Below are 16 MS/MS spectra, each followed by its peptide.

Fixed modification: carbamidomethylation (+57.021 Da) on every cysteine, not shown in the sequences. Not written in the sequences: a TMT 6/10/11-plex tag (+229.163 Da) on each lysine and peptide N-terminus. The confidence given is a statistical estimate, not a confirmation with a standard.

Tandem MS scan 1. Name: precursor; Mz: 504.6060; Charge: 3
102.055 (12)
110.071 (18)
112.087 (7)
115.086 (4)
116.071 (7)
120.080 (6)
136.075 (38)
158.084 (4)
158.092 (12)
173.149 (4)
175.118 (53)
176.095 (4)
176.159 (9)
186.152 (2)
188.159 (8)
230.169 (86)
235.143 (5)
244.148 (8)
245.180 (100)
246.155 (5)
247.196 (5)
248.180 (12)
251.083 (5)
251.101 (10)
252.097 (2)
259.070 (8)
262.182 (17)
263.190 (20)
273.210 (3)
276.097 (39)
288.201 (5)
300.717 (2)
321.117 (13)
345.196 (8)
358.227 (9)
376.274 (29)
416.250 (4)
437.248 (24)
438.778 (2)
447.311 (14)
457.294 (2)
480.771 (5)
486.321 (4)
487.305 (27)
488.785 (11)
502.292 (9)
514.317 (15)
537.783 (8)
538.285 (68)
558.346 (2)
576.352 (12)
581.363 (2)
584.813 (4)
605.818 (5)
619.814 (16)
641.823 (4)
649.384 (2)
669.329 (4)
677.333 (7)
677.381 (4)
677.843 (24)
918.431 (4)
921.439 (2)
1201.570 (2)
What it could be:
1) DKEEDYVR | 99%
Peak labels:
- Imm-E, 102.055
- Imm-R-NH3, 112.087
- Imm-Y, 136.075
- y_1-NH3, 158.092
- y_1, 175.118
- tag ion, 230.169
- b_1, 345.196
- b_3++, 416.250
- y_3, 437.248
- b_4++, 480.771
- b_5++, 538.285
- b_6++, 619.814

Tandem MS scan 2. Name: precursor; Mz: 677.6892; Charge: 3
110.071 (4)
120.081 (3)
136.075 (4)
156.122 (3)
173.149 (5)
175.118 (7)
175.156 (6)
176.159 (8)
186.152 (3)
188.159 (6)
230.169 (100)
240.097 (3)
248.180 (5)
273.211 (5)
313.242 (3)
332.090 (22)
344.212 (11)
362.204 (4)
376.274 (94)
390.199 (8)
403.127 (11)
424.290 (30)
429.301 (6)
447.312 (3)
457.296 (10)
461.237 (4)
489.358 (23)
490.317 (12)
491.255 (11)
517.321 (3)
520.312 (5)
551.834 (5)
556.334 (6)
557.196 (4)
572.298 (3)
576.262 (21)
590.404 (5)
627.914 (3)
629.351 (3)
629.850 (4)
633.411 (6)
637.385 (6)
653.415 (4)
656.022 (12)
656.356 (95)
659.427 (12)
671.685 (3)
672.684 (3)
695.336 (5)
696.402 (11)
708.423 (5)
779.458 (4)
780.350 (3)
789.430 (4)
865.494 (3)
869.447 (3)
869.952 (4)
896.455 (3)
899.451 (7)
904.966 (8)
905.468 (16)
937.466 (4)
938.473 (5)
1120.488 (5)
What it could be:
1) CADFGM[Oxidation]AADKNK | 99%
Peak labels:
- Imm-F, 120.081
- tag ion, 230.169
- a_1, 362.204
- y_1, 376.274
- b_1, 390.199
- y_3++, 424.290
- b_2, 461.237
- y_2, 490.317
- y_5++, 517.321
- b_3, 576.262
- precursor-CH4SO+++, 656.356
- precursor-H2O+++, 671.685
- b_5, 780.350
- b_9-CH4SO, 1120.488

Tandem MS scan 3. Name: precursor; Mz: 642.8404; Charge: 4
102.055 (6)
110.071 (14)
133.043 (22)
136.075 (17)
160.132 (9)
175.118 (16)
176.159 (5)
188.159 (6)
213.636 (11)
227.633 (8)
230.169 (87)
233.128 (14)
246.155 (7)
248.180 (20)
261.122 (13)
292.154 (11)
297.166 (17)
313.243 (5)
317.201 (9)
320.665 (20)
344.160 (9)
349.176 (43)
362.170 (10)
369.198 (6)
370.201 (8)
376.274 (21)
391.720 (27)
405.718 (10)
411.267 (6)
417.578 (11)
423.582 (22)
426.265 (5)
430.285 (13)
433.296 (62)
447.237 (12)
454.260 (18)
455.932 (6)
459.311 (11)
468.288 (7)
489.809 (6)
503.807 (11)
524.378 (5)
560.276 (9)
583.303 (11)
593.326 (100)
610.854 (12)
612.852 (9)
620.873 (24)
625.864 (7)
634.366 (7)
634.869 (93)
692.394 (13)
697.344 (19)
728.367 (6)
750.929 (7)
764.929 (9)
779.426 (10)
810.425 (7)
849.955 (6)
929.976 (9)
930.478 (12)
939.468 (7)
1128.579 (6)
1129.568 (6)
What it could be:
1) SHEGGITKPYTCSVCGK | 99%
Peak labels:
- Imm-E, 102.055
- Imm-H, 110.071
- Imm-C(cam), 133.043
- Imm-Y, 136.075
- b_2++, 227.633
- tag ion, 230.169
- internal-PY-CO, 233.128
- internal-PY, 261.122
- b_3++, 292.154
- y_3++, 297.166
- b_1, 317.201
- b_4++, 320.665
- internal-PYT-H2O, 344.160
- b_5++, 349.176
- internal-PYT, 362.170
- y_1, 376.274
- b_6++, 405.718
- b_8+++, 423.582
- a_2, 426.265
- y_2, 433.296
- b_7-H2O++, 447.237
- b_2, 454.260
- b_9+++, 455.932
- internal-TK, 459.311
- b_3, 583.303
- y_3, 593.326
- b_8-H2O++, 625.864
- b_8++, 634.869
- y_4, 692.394
- b_5, 697.344
- b_10++, 764.929
- y_5, 779.426
- b_6, 810.425
- b_13-H2O++, 929.976
- b_13-H2O++ M+1, 930.478

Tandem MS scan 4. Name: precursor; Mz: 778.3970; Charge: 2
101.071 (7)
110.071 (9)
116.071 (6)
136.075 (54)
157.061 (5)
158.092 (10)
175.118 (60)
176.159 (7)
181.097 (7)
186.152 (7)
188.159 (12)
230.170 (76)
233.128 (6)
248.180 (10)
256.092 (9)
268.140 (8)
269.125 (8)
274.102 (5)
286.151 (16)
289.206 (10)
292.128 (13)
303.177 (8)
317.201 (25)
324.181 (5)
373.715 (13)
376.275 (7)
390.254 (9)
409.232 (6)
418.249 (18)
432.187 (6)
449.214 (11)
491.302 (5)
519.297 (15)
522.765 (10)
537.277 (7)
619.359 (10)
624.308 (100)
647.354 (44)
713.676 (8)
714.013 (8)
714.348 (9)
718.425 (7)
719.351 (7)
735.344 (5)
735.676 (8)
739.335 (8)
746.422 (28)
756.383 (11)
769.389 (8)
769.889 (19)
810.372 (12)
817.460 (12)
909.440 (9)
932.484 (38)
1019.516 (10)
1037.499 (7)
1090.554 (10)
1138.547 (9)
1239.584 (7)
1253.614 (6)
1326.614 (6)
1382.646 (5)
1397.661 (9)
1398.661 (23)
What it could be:
1) STTQVADSAYQR | 99%
Peak labels:
- Imm-Q, 101.071
- Imm-Y, 136.075
- y_1-NH3, 158.092
- y_1, 175.118
- tag ion, 230.170
- internal-ADS-H2O, 256.092
- internal-ADS, 274.102
- y_2-NH3, 286.151
- a_1, 289.206
- internal-YQ, 292.128
- y_2, 303.177
- b_1, 317.201
- a_2, 390.254
- b_2, 418.249
- y_3-NH3, 449.214
- a_3, 491.302
- b_3, 519.297
- y_4, 537.277
- a_4, 619.359
- y_5, 624.308
- b_4, 647.354
- a_5, 718.425
- y_6, 739.335
- b_5, 746.422
- precursor-H2O++, 769.389
- precursor-NH3++, 769.889
- y_7, 810.372
- b_6, 817.460
- y_8, 909.440
- b_7, 932.484
- b_8, 1019.516
- y_9, 1037.499
- b_9, 1090.554
- y_10, 1138.547
- y_11, 1239.584
- b_10, 1253.614

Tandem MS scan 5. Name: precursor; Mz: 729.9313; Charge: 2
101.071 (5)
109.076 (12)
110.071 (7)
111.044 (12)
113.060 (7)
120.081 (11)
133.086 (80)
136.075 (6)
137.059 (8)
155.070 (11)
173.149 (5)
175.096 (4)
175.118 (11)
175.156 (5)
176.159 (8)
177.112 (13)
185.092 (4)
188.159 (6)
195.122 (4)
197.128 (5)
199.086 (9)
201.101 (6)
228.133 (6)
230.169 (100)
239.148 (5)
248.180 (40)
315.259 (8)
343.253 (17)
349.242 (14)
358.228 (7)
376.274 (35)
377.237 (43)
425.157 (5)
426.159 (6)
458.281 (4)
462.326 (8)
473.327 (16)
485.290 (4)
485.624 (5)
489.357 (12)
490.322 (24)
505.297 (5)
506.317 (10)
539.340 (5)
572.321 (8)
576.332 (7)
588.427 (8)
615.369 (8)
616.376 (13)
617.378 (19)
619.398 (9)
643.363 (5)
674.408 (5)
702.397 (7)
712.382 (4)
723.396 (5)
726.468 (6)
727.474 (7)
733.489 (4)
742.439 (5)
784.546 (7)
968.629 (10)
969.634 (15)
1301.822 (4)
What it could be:
1) QFAFVNFK | 90%
Peak labels:
- Imm-Q, 101.071
- Imm-F, 120.081
- tag ion, 230.169
- b_1, 358.228
- y_1, 376.274
- b_2, 505.297
- y_2-NH3, 506.317
- b_3, 576.332
- b_4, 723.396

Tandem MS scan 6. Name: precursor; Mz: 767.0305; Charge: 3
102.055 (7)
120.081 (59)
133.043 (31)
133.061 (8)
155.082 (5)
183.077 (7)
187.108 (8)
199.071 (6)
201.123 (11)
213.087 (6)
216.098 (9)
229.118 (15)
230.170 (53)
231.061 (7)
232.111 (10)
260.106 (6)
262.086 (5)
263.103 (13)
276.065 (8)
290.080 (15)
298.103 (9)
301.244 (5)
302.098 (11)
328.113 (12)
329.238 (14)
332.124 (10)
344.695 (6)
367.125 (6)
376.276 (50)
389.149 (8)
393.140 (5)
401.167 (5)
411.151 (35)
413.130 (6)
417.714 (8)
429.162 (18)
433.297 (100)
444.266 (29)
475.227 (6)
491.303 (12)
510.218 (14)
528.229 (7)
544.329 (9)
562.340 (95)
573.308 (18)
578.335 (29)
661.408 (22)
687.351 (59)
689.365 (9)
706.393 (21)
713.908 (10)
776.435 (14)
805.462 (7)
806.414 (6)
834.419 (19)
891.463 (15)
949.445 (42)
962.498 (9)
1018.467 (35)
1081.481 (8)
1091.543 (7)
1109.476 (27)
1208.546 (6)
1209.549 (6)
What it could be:
1) VDENFDCVEADDVEGK | 99%
Peak labels:
- Imm-E, 102.055
- Imm-F, 120.081
- Imm-C(cam), 133.043
- internal-VE-CO, 201.123
- internal-VE, 229.118
- tag ion, 230.170
- internal-DD, 231.061
- internal-CV-CO, 232.111
- internal-CV, 260.106
- internal-FD, 263.103
- internal-DC, 276.065
- a_1, 301.244
- internal-ADD, 302.098
- b_1, 329.238
- y_1, 376.276
- internal-CVE, 389.149
- internal-ADDV, 401.167
- y_2, 433.297
- b_2, 444.266
- y_3-H2O, 544.329
- y_3, 562.340
- b_3, 573.308
- y_4, 661.408
- b_4, 687.351
- y_5, 776.435
- b_5, 834.419
- y_6, 891.463
- b_6, 949.445
- y_7, 962.498
- a_7, 1081.481
- y_8, 1091.543
- b_7, 1109.476
- b_8, 1208.546
- b_8 M+1, 1209.549

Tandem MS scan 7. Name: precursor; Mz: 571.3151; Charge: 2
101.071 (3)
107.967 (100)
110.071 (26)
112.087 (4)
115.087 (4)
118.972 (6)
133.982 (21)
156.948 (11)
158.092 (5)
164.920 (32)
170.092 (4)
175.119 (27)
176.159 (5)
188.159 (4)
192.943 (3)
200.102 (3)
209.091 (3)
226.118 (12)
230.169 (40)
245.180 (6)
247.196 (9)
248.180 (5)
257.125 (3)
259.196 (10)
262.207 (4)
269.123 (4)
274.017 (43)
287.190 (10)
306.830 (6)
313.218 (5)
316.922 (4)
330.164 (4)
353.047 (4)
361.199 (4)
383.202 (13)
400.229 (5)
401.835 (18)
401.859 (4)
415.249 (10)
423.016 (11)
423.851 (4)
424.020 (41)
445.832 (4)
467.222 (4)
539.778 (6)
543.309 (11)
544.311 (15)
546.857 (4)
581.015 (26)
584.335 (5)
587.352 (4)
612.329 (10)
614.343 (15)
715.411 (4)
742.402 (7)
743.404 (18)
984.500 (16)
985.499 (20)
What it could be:
1) GQQAQPQR | 95%
Peak labels:
- Imm-Q, 101.071
- Imm-R-NH3, 112.087
- y_1-NH3, 158.092
- y_1, 175.119
- tag ion, 230.169
- a_1, 259.196
- b_1, 287.190
- y_3-NH3, 383.202
- y_3, 400.229
- b_2, 415.249
- b_3, 543.309
- b_4, 614.343
- b_5, 742.402

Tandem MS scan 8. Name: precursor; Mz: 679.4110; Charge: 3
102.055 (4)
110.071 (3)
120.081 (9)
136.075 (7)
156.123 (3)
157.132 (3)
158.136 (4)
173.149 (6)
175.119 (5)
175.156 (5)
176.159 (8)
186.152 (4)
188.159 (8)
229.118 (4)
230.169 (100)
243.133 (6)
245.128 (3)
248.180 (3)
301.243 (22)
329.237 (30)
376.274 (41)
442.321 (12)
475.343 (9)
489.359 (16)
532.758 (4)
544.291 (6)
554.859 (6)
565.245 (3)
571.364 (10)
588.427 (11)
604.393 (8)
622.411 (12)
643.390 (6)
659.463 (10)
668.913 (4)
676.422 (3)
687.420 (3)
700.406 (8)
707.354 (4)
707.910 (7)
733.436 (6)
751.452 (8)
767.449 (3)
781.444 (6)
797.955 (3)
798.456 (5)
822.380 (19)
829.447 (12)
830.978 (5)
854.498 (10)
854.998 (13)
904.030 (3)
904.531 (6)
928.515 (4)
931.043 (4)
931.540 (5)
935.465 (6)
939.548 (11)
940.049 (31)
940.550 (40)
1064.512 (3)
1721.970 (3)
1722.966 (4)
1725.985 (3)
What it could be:
1) VLEEEVKEFVK | 99%
Peak labels:
- Imm-E, 102.055
- Imm-F, 120.081
- tag ion, 230.169
- a_1, 301.243
- b_1, 329.237
- y_1, 376.274
- b_2, 442.321
- y_2, 475.343
- y_5++, 554.859
- b_3, 571.364
- y_6++, 604.393
- y_3, 622.411
- b_7++, 643.390
- y_7++, 668.913
- b_4, 700.406
- b_8++, 707.910
- y_8++, 733.436
- y_4, 751.452
- b_9++, 781.444
- y_9++, 797.955
- y_9++ M+1, 798.456
- b_5, 829.447
- b_10++, 830.978
- y_10++, 854.498
- y_10++ M+1, 854.998
- b_6, 928.515

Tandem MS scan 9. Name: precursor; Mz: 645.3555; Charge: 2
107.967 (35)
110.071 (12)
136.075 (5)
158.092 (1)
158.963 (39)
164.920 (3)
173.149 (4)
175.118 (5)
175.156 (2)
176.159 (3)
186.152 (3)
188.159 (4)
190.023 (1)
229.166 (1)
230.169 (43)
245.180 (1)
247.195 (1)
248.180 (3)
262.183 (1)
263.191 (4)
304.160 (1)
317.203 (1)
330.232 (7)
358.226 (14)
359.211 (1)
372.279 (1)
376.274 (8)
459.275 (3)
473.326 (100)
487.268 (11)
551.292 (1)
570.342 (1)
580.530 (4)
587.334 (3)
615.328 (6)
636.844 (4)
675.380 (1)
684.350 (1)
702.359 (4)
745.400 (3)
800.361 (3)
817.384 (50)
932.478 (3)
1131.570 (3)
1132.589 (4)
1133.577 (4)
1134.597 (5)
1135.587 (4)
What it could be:
1) QEQSDPK | 99%
Peak labels:
- tag ion, 230.169
- a_1, 330.232
- b_1, 358.226
- y_1, 376.274
- a_2, 459.275
- y_2, 473.326
- b_2, 487.268
- y_3-H2O, 570.342
- a_3, 587.334
- b_3, 615.328
- precursor-NH3++, 636.844
- y_4, 675.380
- b_4-H2O, 684.350
- b_4, 702.359
- b_5-NH3, 800.361
- b_5, 817.384
- y_6, 932.478

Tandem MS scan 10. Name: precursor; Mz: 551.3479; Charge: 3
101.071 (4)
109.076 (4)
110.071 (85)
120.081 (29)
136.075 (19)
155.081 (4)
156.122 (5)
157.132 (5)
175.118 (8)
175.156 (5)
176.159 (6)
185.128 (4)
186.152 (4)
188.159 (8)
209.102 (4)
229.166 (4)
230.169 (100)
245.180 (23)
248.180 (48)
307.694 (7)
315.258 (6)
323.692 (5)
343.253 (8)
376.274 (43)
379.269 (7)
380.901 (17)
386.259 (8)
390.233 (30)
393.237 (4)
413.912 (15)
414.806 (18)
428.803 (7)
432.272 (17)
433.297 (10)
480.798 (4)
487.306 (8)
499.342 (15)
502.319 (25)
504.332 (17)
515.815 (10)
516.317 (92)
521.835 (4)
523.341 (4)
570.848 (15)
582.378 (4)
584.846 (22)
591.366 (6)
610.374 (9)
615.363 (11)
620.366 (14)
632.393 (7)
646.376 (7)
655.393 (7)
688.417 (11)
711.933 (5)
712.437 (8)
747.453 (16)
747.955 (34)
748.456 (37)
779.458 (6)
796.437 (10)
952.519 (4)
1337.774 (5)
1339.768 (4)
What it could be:
1) LKGVGESFK | 90%
Peak labels:
- Imm-F, 120.081
- tag ion, 230.169
- a_1, 315.258
- b_1, 343.253
- y_1, 376.274
- b_3++, 379.269
- b_4++, 428.803
- b_6++, 521.835
- y_2, 523.341
- y_3, 610.374
- y_8++, 655.393
- y_5, 796.437
- y_7, 952.519

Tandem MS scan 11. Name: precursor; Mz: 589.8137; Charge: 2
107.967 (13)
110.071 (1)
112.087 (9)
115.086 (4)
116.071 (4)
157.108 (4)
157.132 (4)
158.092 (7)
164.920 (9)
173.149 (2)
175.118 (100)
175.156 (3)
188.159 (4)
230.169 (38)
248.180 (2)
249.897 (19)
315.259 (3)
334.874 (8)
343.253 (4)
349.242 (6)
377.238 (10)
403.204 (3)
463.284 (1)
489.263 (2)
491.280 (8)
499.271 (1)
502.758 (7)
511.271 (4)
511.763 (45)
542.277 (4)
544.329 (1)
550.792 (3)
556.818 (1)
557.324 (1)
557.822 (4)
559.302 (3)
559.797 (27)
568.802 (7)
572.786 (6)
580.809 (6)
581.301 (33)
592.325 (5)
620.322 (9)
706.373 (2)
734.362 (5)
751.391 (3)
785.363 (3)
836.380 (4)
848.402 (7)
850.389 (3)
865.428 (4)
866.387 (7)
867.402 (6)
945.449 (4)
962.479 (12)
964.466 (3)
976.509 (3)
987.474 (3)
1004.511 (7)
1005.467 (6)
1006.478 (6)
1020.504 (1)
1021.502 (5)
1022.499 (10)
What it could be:
1) FNENNRR | 95%
Peak labels:
- Imm-R-NH3, 112.087
- y_1-H2O, 157.108
- y_1-NH3, 158.092
- y_1, 175.118
- tag ion, 230.169
- a_1, 349.242
- b_1, 377.238
- a_2, 463.284
- b_2, 491.280
- b_6++, 502.758
- y_4-NH3, 542.277
- y_4, 559.302
- precursor-H2O++, 580.809
- precursor-NH3++, 581.301
- a_3, 592.325
- b_3, 620.322
- a_4, 706.373
- b_4, 734.362
- y_6-NH3, 785.363
- b_5, 848.402
- a_6, 976.509
- b_6-NH3, 987.474
- b_6, 1004.511

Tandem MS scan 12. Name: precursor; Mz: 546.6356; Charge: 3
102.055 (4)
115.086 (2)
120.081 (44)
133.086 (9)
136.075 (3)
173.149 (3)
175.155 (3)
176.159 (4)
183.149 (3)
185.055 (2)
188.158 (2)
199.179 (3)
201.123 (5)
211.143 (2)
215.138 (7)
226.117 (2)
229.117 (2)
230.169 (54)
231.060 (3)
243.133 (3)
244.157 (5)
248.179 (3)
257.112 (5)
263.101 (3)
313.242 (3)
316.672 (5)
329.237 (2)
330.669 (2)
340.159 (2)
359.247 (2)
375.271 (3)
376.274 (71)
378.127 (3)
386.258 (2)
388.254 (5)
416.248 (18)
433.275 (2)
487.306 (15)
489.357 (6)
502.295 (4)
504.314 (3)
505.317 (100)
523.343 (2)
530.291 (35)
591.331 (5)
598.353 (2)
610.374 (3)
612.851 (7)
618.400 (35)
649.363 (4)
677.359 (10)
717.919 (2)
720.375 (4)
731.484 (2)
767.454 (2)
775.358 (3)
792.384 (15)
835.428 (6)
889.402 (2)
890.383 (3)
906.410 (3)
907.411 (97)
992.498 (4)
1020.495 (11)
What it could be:
1) WNFDDLLEK | 99%
Peak labels:
- Imm-E, 102.055
- Imm-F, 120.081
- internal-DL-CO, 201.123
- internal-LE-CO, 215.138
- internal-DL, 229.117
- tag ion, 230.169
- internal-DD, 231.060
- internal-LE, 243.133
- y_2-H2O++, 244.157
- internal-FD, 263.101
- y_1-NH3, 359.247
- y_1, 376.274
- internal-FDD, 378.127
- a_1, 388.254
- b_1, 416.248
- y_2-H2O, 487.306
- a_2, 502.295
- y_2, 505.317
- b_2, 530.291
- y_3, 618.400
- a_3, 649.363
- b_3, 677.359
- y_4, 731.484
- b_4-NH3, 775.358
- b_4, 792.384
- b_5-H2O, 889.402
- b_5-NH3, 890.383
- b_5, 907.411
- a_6, 992.498
- b_6, 1020.495

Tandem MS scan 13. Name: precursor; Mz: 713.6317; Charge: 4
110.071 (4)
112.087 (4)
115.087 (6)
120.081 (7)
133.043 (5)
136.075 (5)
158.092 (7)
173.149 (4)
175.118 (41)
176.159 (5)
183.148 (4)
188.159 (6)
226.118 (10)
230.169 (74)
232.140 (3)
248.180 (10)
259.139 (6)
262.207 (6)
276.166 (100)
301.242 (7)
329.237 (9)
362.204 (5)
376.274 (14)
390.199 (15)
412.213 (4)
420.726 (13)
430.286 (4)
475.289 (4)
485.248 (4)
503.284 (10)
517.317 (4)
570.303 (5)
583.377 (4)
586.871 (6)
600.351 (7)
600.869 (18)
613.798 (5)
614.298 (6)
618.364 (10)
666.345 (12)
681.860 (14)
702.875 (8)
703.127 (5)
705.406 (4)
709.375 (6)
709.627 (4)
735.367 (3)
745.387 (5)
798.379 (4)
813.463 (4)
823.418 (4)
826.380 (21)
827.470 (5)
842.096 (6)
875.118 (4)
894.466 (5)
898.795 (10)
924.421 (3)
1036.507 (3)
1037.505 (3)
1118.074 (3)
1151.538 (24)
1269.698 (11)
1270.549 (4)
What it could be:
1) VTSTPQKPQAEQEENRFTFR | 98%
Peak labels:
- Imm-R-NH3, 112.087
- Imm-F, 120.081
- y_1-NH3, 158.092
- y_1, 175.118
- tag ion, 230.169
- a_1, 301.242
- b_1, 329.237
- y_6-NH3++, 412.213
- y_6++, 420.726
- b_2, 430.286
- y_7++, 485.248
- b_3, 517.317
- y_4, 570.303
- internal-PQK, 583.377
- b_4-H2O, 600.351
- b_7++, 600.869
- y_9++, 613.798
- y_9++ M+1, 614.298
- b_4, 618.364
- precursor-NH3++++, 709.375
- precursor-NH3++++ M+1, 709.627
- y_16+++, 745.387
- b_11++, 813.463
- y_6-NH3, 823.418

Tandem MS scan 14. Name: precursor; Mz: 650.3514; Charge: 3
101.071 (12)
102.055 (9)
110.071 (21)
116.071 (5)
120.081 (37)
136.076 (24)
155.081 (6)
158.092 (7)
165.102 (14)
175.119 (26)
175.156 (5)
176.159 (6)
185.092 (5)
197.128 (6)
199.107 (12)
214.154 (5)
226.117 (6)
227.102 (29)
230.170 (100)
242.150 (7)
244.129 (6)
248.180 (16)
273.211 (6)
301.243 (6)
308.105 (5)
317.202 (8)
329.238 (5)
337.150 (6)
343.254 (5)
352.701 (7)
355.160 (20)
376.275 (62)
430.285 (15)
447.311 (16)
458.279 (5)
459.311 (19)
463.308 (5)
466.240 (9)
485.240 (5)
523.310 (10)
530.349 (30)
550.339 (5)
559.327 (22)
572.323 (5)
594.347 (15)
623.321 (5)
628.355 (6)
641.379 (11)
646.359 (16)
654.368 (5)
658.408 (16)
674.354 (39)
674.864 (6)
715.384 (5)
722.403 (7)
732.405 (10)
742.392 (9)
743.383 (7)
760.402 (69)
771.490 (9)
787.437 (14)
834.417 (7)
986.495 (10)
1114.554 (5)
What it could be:
1) SLESNPEQLQAM[Oxidation]K | 99%
Peak labels:
- Imm-Q, 101.071
- Imm-E, 102.055
- tag ion, 230.170
- b_1, 317.202
- internal-PEQ-H2O, 337.150
- internal-PEQ, 355.160
- y_1, 376.275
- b_2, 430.285
- y_2-CH4SO, 459.311
- y_2, 523.310
- y_3-CH4SO, 530.349
- b_3, 559.327
- y_3, 594.347
- b_4-H2O, 628.355
- b_4, 646.359
- y_4-CH4SO, 658.408
- y_4, 722.403
- a_5, 732.405
- b_5-H2O, 742.392
- b_5, 760.402
- y_5-CH4SO, 771.490
- b_7, 986.495
- b_8, 1114.554

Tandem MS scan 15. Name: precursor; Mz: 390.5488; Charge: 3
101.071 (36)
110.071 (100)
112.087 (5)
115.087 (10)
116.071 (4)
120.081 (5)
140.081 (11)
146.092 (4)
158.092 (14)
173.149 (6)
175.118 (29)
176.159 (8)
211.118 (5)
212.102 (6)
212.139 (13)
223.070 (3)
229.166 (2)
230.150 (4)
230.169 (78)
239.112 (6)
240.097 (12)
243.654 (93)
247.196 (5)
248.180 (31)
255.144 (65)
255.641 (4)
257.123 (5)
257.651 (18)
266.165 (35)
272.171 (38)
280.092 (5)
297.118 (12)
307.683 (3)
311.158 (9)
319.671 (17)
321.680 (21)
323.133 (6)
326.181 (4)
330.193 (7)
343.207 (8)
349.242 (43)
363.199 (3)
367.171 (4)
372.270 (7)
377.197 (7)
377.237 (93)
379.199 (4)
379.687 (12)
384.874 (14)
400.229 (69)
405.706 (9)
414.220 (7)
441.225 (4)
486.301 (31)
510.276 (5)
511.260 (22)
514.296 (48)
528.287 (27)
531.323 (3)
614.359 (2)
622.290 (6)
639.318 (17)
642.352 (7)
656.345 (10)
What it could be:
1) FHQQGAPR | 99%
Peak labels:
- Imm-Q, 101.071
- Imm-H, 110.071
- Imm-R-NH3, 112.087
- Imm-F, 120.081
- y_1-NH3, 158.092
- y_1, 175.118
- tag ion, 230.169
- y_2-NH3, 255.144
- internal-QQ, 257.123
- b_2++, 257.651
- y_2, 272.171
- b_3++, 321.680
- y_3-NH3, 326.181
- y_3, 343.207
- a_1, 349.242
- b_4-NH3++, 377.197
- b_1, 377.237
- precursor-NH3+++, 384.874
- y_4, 400.229
- b_5-NH3++, 405.706
- b_5++, 414.220
- b_6-NH3++, 441.225
- a_2, 486.301
- y_5-NH3, 511.260
- b_2, 514.296
- y_5, 528.287
- a_3, 614.359
- y_6-NH3, 639.318
- b_3, 642.352
- y_6, 656.345

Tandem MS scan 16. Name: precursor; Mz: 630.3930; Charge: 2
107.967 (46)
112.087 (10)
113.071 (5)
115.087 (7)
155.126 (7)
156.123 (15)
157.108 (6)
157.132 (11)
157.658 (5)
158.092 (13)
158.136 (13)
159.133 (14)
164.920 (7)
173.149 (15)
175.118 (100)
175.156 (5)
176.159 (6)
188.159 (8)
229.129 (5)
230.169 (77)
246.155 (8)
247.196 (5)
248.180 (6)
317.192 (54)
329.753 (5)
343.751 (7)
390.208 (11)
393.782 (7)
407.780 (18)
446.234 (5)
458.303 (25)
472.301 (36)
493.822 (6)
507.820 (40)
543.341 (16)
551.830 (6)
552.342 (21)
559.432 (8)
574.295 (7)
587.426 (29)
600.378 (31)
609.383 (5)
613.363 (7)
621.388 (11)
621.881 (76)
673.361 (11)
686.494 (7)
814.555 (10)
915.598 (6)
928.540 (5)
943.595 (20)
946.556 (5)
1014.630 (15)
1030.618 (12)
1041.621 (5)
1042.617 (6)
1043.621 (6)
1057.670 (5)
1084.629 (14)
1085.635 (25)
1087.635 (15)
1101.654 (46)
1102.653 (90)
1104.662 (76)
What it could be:
1) KVQEAAR | 99%
Peak labels:
- Imm-R-NH3, 112.087
- y_1-H2O, 157.108
- y_1-NH3, 158.092
- y_1, 175.118
- y_2-NH3, 229.129
- tag ion, 230.169
- y_2, 246.155
- y_3, 317.192
- y_4, 446.234
- b_4++, 472.301
- b_5++, 507.820
- b_6++, 543.341
- a_1, 559.432
- y_5, 574.295
- b_1, 587.426
- precursor-H2O++, 621.388
- precursor-NH3++, 621.881
- y_6, 673.361
- b_2, 686.494
- b_3, 814.555
- a_4, 915.598
- b_4, 943.595
- b_5, 1014.630

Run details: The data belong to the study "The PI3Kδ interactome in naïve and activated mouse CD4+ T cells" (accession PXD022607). The biological material was derived from Mus musculus. Conditions of this sample: material: CD4+ T cell blasts; extract: streptavidin affinity purification; mixed: p110δ-AviTag vs control pull-down, unstimulated vs TCR-stimulated. Digest: trypsin. Instrument used: Q Exactive Plus. Fragmentation used: HCD.